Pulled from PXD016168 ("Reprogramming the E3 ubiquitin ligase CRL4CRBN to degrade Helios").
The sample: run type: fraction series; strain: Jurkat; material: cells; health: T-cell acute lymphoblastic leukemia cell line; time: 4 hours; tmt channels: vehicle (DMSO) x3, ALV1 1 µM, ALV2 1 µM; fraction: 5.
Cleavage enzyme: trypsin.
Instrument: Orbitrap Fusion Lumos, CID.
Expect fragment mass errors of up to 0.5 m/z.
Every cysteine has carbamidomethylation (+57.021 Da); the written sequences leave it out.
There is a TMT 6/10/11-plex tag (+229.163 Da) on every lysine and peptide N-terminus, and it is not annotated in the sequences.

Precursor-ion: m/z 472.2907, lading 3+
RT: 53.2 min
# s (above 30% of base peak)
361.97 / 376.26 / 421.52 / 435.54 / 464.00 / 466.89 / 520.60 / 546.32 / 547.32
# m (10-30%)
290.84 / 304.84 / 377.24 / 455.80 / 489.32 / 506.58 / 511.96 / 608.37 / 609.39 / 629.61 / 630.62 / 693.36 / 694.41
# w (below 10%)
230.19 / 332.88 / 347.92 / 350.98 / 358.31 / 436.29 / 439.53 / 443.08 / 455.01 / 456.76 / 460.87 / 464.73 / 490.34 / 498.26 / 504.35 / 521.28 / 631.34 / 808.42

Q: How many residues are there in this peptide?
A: The peptide has 8 residues.

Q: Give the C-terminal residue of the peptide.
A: Lysine (K).

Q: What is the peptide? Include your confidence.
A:
#1 QLHNFGIK [99%]

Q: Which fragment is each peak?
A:
304.84 b3++
361.97 b4++
376.26 y1
377.24 y1 isotope
435.54 b5++
464.00 b6++
489.32 y2
520.60 b7++
546.32 y3
608.37 b3
693.36 y4

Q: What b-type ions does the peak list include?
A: b3, b4, b5, b6 and b7.

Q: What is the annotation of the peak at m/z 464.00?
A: At m/z 464.00: b6++, corresponding to the first 6 residues (QLHNFG), charge 2+.

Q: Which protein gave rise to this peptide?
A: Lysine-specific histone demethylase 2 (KDM1B, Q8NB78), residues 400 to 407.

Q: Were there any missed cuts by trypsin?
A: Zero missed sites.